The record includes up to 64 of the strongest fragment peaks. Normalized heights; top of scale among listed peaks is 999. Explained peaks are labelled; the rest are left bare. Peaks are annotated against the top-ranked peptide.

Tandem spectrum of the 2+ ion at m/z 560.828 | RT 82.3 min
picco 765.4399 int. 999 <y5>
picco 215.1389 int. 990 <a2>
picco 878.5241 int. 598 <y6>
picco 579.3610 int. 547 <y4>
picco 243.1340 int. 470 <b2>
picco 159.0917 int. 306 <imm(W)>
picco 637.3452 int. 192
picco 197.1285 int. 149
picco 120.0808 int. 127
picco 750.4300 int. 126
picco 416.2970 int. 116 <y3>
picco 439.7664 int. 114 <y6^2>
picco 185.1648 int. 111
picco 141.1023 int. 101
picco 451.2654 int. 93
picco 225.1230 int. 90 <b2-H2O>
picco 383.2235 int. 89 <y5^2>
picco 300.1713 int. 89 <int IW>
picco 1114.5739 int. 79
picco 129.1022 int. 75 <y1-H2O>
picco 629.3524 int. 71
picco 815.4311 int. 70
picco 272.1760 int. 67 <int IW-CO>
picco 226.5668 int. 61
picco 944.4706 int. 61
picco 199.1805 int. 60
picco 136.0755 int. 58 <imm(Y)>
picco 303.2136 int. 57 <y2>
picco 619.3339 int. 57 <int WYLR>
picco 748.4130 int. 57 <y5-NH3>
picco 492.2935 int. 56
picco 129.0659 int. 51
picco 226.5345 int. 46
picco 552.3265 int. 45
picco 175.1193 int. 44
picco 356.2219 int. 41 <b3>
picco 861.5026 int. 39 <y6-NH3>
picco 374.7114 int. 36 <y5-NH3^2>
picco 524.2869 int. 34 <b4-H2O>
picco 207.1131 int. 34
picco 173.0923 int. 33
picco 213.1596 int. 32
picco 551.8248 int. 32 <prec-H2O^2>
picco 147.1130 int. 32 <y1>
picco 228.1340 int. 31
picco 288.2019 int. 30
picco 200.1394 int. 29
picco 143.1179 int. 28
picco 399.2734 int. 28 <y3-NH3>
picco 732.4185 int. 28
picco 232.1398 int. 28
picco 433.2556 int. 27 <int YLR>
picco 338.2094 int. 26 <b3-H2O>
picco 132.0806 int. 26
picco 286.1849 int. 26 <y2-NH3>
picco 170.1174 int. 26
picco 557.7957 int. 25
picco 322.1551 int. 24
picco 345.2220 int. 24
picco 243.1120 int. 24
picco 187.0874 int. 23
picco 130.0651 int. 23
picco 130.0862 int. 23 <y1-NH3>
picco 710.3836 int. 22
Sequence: EIIWYLRK
Assignment confidence: very high
PTMs: none
Elemental formula: C55H85N13O12
Calculated monoisotopic mass: 1119.6441 Da
Protein: ABC-type dipeptide transport system, periplasmic component (Ferpe_1837, H9UEE5)
Neutral mass: 1119.641 Da
Order not shown by the fragments: E1-I2

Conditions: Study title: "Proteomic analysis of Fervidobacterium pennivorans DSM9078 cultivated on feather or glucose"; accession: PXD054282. The sample material stems from Fervidobacterium pennivorans DSM 9078. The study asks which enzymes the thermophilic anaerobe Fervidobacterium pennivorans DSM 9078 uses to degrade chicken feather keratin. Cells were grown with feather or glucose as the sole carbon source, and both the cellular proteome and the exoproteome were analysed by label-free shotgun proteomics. Proteolytic enzyme: trypsin. For these measurements the instrument was Orbitrap Exploris 480.